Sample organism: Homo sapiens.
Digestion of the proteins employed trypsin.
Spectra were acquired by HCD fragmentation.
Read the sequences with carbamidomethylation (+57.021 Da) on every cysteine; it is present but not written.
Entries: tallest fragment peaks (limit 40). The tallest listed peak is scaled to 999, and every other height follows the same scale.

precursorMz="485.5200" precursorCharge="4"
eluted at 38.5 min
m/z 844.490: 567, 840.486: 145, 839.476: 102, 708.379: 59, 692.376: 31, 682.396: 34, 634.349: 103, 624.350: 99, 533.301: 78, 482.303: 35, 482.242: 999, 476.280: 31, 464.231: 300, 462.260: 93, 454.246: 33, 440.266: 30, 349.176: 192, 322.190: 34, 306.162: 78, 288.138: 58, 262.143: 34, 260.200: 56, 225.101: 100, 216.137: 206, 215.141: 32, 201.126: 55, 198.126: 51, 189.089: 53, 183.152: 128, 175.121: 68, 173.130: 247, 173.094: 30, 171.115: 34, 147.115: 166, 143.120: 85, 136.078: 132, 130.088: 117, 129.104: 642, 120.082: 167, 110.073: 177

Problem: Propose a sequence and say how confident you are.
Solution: HSISGPISTSKPLTALSDK
Conf.: 0.99
Other contenders: none

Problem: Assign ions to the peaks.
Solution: 147.12 [y1]; 262.14 [y2]; 349.18 [y3]; 462.26 [y4]; 533.30 [y5]; 634.35 [y6]; 844.49 [y8]; 624.35 [y12²⁺]; 225.10 [b2]; 482.24 [b5]; 692.38 [b7]; 839.48 [b17²⁺]; 129.10 [y1-H2O]; 130.09 [y1-NH3]; 464.23 [b5-H2O]; 454.25 [a5]; 173.09 [internal TA]; 173.13 [internal SI-CO]; 189.09 [internal ST]; 198.13 [internal SK-H2O]; 201.13 [internal SI]; 215.14 [internal LT]; 216.14 [internal SK]; 110.07 [imm. H]

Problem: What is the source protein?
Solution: Cytospin-A (SPECC1L, Q69YQ0), residues 886 to 904.

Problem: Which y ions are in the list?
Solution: y1, y2, y3, y4, y5, y6, y8 and y12.

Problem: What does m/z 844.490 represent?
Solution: m/z 844.490, ion y8, the last 8 residues (PLTALSDK), charge 1+.